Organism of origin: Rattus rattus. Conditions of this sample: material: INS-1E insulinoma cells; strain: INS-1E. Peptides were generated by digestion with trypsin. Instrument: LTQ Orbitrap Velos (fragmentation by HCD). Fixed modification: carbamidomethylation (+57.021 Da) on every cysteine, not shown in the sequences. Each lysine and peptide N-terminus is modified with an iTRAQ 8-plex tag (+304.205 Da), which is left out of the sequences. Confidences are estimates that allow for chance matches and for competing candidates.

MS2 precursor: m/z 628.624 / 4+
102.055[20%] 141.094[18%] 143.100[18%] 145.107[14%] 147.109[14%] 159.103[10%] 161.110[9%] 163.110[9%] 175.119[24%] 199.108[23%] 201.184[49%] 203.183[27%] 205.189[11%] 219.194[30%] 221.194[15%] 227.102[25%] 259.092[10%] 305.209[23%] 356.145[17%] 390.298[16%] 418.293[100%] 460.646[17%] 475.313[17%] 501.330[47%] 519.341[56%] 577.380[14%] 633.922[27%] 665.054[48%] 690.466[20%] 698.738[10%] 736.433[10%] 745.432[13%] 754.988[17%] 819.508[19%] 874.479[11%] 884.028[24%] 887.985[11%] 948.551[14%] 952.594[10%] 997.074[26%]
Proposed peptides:
- LTPEEEEILNKKR	99%
Mods: only the fixed ones
Formula: C90[13C]21H191N28[15N]3O33
Bonds covered: 10 of 12
Observed mass: 2510.467 Da
Residues whose order the peaks leave open: N10-K12
Annotation:
102.055[20%][E immonium] 141.094[18%][?] 143.100[18%][?] 145.107[14%][?] 147.109[14%][?] 159.103[10%][?] 161.110[9%][?] 163.110[9%][?] 175.119[24%][y1] 199.108[23%][internal TP] 201.184[49%][?] 203.183[27%][?] 205.189[11%][?] 219.194[30%][?] 221.194[15%][?] 227.102[25%][internal PE] 259.092[10%][internal EE] 305.209[23%][tag ion] 356.145[17%][internal PEE] 390.298[16%][a1] 418.293[100%][b1] 460.646[17%][y6^3] 475.313[17%][?] 501.330[47%][b2-18] 519.341[56%][b2] 577.380[14%][y4^2] 633.922[27%][y5^2] 665.054[48%][y11^3] 690.466[20%][y6^2] 698.738[10%][y12^3] 736.433[10%][?] 745.432[13%][b4] 754.988[17%][y7^2] 819.508[19%][y8^2] 874.479[11%][b5] 884.028[24%][y9^2] 887.985[11%][?] 948.551[14%][y10^2] 952.594[10%][?] 997.074[26%][y11^2]